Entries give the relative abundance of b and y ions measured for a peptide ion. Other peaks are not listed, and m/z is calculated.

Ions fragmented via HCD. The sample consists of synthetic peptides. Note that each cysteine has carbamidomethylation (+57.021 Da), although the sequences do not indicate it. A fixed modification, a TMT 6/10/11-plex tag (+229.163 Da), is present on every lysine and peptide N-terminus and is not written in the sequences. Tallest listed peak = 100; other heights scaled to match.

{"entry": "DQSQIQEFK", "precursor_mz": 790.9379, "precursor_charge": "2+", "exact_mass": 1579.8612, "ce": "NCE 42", "x": [345.197, 376.276, 473.256, 523.344, 560.288, 652.387, 688.346, 780.445, 801.430, 893.529, 929.489, 1021.588, 1058.532, 1108.620, 1205.600, 1236.679], "I": [93, 54, 50, 52, 47, 28, 100, 27, 34, 13, 25, 3, 18, 5, 2, 4], "annotation": ["b(1)", "y(1)", "b(2)", "y(2)", "b(3)", "y(3)", "b(4)", "y(4)", "b(5)", "y(5)", "b(6)", "y(6)", "b(7)", "y(7)", "b(8)", "y(8)"]}

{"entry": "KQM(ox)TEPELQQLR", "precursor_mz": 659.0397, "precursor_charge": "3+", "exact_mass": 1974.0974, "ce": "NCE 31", "x": [175.119, 288.203, 294.218, 358.247, 416.262, 431.765, 442.253, 482.289, 544.320, 546.810, 587.428, 595.336, 657.404, 659.857, 716.400, 780.429, 786.447, 844.458, 883.500, 901.000, 1012.542, 1092.612, 1113.590, 1260.625, 1388.684, 1431.792], "I": [49, 5, 19, 20, 6, 17, 17, 15, 8, 94, 7, 5, 30, 44, 26, 28, 6, 23, 100, 13, 34, 5, 16, 2, 2, 1], "annotation": ["y(1)", "y(2)", "b(1)^2+", "b(2)^2+", "y(3)", "b(3)^2+", "y(7)^2+", "b(4)^2+", "y(4)", "b(5)^2+", "b(1)", "b(6)^2+", "y(5)", "b(7)^2+", "b(8)^2+", "b(9)^2+", "y(6)", "b(10)^2+", "y(7)", "b(11)^2+", "y(8)", "b(5)", "y(9)", "y(10)", "y(11)", "b(8)"]}

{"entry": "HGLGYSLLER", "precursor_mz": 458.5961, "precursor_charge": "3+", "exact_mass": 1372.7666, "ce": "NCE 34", "x": [175.119, 184.118, 212.629, 265.668, 269.171, 297.682, 304.162, 367.229, 379.213, 417.246, 422.729, 424.251, 530.330, 537.335, 594.356, 600.335, 617.362, 757.419, 780.425, 837.446, 844.451], "I": [49, 27, 21, 3, 8, 43, 19, 24, 7, 61, 11, 85, 45, 31, 77, 4, 100, 10, 16, 46, 5], "annotation": ["y(1)", "b(1)^2+", "b(2)^2+", "y(4)^2+", "b(3)^2+", "b(4)^2+", "y(2)", "b(1)", "b(5)^2+", "y(3)", "b(6)^2+", "b(2)", "y(4)", "b(3)", "b(4)", "b(9)^2+", "y(5)", "b(5)", "y(6)", "y(7)", "b(6)"]}

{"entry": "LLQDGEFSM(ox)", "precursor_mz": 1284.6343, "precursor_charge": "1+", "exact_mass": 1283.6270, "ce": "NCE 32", "x": [166.053, 253.085, 343.254, 400.154, 456.338, 584.397, 699.424, 756.445, 885.488, 1032.556, 1119.588], "I": [1, 3, 43, 2, 43, 35, 100, 16, 63, 32, 18], "annotation": ["y(1)", "y(2)", "b(1)", "y(3)", "b(2)", "b(3)", "b(4)", "b(5)", "b(6)", "b(7)", "b(8)"]}

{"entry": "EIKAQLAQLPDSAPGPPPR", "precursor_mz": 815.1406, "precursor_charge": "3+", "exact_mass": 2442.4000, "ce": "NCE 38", "x": [175.119, 233.642, 272.172, 359.213, 369.224, 415.281, 450.800, 466.277, 472.297, 514.829, 523.299, 571.371, 606.889, 620.352, 670.919, 691.389, 727.461, 778.421, 829.555, 893.448, 900.592, 990.500, 1028.651, 1103.584, 1141.734, 1212.772, 1231.643, 1302.680, 1340.830, 1415.764, 1614.860], "I": [36, 2, 11, 46, 9, 18, 34, 23, 19, 99, 8, 48, 48, 49, 40, 11, 6, 100, 13, 12, 8, 57, 17, 13, 8, 6, 6, 9, 3, 5, 4], "annotation": ["y(1)", "y(4)^2+", "y(2)", "b(1)", "y(3)", "b(3)^2+", "b(4)^2+", "y(4)", "b(2)", "b(5)^2+", "y(5)", "b(6)^2+", "b(7)^2+", "y(6)", "b(8)^2+", "y(7)", "b(9)^2+", "y(8)", "b(3)", "y(9)", "b(4)", "y(10)", "b(5)", "y(11)", "b(6)", "b(7)", "y(12)", "y(13)", "b(8)", "y(14)", "y(16)"]}

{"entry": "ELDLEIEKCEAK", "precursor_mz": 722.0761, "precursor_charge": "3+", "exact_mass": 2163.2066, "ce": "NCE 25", "x": [359.213, 376.276, 447.313, 472.297, 547.326, 576.355, 587.324, 611.847, 668.389, 700.408, 714.921, 736.386, 789.452, 794.936, 829.450, 846.966, 859.458, 894.976, 903.508, 942.535, 1071.577], "I": [21, 15, 21, 9, 43, 10, 74, 16, 39, 11, 22, 17, 100, 12, 28, 12, 27, 12, 26, 10, 18], "annotation": ["b(1)", "y(1)", "y(2)", "b(2)", "y(5)^2+", "y(3)", "b(3)", "y(6)^2+", "y(7)^2+", "b(4)", "b(8)^2+", "y(4)", "y(9)^2+", "b(9)^2+", "b(5)", "y(10)^2+", "b(10)^2+", "b(11)^2+", "y(11)^2+", "b(6)", "b(7)"]}

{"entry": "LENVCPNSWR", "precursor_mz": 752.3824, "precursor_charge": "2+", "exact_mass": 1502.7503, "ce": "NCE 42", "x": [175.119, 343.254, 361.198, 448.230, 472.297, 562.273, 586.340, 659.326, 685.408, 819.357, 845.439, 918.425, 1032.468, 1056.535, 1161.511], "I": [100, 92, 23, 13, 55, 3, 83, 24, 43, 9, 23, 6, 13, 3, 10], "annotation": ["y(1)", "b(1)", "y(2)", "y(3)", "b(2)", "y(4)", "b(3)", "y(5)", "b(4)", "y(6)", "b(5)", "y(7)", "y(8)", "b(7)", "y(9)"]}

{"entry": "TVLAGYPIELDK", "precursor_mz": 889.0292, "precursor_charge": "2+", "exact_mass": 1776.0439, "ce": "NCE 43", "x": [331.218, 376.276, 430.286, 491.303, 543.370, 604.387, 614.407, 671.429, 733.429, 834.492, 846.513, 931.545, 943.566, 1044.629, 1106.630, 1163.651, 1173.672, 1234.688, 1286.756, 1347.772, 1401.783], "I": [100, 99, 99, 23, 75, 25, 46, 74, 17, 27, 4, 2, 37, 2, 4, 7, 3, 5, 1, 3, 1], "annotation": ["b(1)", "y(1)", "b(2)", "y(2)", "b(3)", "y(3)", "b(4)", "b(5)", "y(4)", "b(6)", "y(5)", "b(7)", "y(6)", "b(8)", "y(7)", "y(8)", "b(9)", "y(9)", "b(10)", "y(10)", "b(11)"]}

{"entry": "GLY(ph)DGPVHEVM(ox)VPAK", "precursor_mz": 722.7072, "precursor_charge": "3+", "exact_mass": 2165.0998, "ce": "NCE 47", "x": [272.686, 287.192, 376.276, 400.276, 447.313, 544.366, 574.771, 639.292, 643.305, 643.434, 758.332, 815.354, 912.407, 1011.475], "I": [1, 18, 60, 23, 18, 100, 12, 7, 12, 10, 48, 50, 8, 32], "annotation": ["y(3)^2+", "b(1)", "y(1)", "b(2)", "y(2)", "y(3)", "b(8)^2+", "b(9)^2+", "b(3)", "y(4)", "b(4)", "b(5)", "b(6)", "b(7)"]}

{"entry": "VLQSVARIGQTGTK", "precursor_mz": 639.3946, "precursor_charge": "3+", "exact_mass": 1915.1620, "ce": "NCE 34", "x": [329.239, 376.276, 442.323, 477.323, 492.314, 534.345, 548.856, 570.381, 577.366, 630.385, 635.393, 641.396, 657.413, 673.901, 691.919, 720.430, 737.931, 756.482, 763.451, 770.954, 794.473, 820.473, 827.519, 933.557], "I": [66, 69, 31, 9, 31, 34, 3, 22, 6, 19, 41, 9, 25, 38, 6, 9, 38, 19, 6, 12, 100, 28, 9, 16], "annotation": ["b(1)", "y(1)", "b(2)", "y(2)", "b(7)^2+", "y(3)", "b(8)^2+", "b(3)", "b(9)^2+", "y(10)^2+", "y(4)", "b(10)^2+", "b(4)", "y(11)^2+", "b(11)^2+", "b(12)^2+", "y(12)^2+", "b(5)", "y(5)", "b(13)^2+", "y(13)^2+", "y(6)", "b(6)", "y(7)"]}

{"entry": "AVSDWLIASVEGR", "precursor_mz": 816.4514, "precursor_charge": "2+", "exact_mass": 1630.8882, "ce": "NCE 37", "x": [175.119, 232.140, 301.207, 361.183, 400.276, 460.251, 487.308, 547.283, 602.335, 618.321, 731.405, 788.414, 844.489, 901.498, 1014.582, 1030.568, 1085.619, 1145.595, 1172.651, 1232.627, 1271.720, 1331.695, 1400.762], "I": [21, 60, 65, 7, 36, 6, 13, 12, 100, 20, 19, 51, 17, 71, 27, 92, 15, 12, 9, 39, 1, 28, 6], "annotation": ["y(1)", "y(2)", "b(1)", "y(3)", "b(2)", "y(4)", "b(3)", "y(5)", "b(4)", "y(6)", "y(7)", "b(5)", "y(8)", "b(6)", "b(7)", "y(9)", "b(8)", "y(10)", "b(9)", "y(11)", "b(10)", "y(12)", "b(11)"]}

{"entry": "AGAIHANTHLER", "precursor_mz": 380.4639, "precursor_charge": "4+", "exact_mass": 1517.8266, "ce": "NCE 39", "x": [175.119, 209.126, 277.656, 301.207, 304.162, 326.502, 328.180, 340.208, 358.229, 375.727, 385.201, 417.246, 420.720, 429.266, 432.748, 489.249, 542.350, 554.305, 655.352, 679.409, 769.395, 840.432], "I": [65, 1, 23, 20, 30, 8, 6, 34, 79, 9, 3, 50, 3, 100, 7, 4, 36, 12, 6, 2, 9, 11], "annotation": ["y(1)", "y(3)^2+", "y(4)^2+", "b(1)", "y(2)", "y(8)^3+", "y(5)^2+", "b(5)^2+", "b(2)", "b(6)^2+", "y(6)^2+", "y(3)", "y(7)^2+", "b(3)", "b(7)^2+", "y(8)^2+", "b(4)", "y(4)", "y(5)", "b(5)", "y(6)", "y(7)"]}

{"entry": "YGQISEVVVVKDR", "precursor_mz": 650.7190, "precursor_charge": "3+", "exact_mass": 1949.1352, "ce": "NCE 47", "x": [175.119, 290.146, 393.234, 423.274, 450.255, 472.808, 522.342, 578.314, 630.380, 647.404, 686.922, 691.398, 746.472, 778.430, 845.541, 907.472, 944.609, 1006.541, 1043.677, 1105.609, 1172.720, 1204.677, 1259.752, 1372.836], "I": [68, 7, 24, 2, 33, 2, 3, 100, 10, 8, 2, 27, 11, 23, 15, 45, 14, 12, 8, 8, 4, 3, 14, 3], "annotation": ["y(1)", "y(2)", "b(1)", "y(5)^2+", "b(2)", "y(6)^2+", "y(7)^2+", "b(3)", "y(9)^2+", "y(3)", "y(10)^2+", "b(4)", "y(4)", "b(5)", "y(5)", "b(6)", "y(6)", "b(7)", "y(7)", "b(8)", "y(8)", "b(9)", "y(9)", "y(10)"]}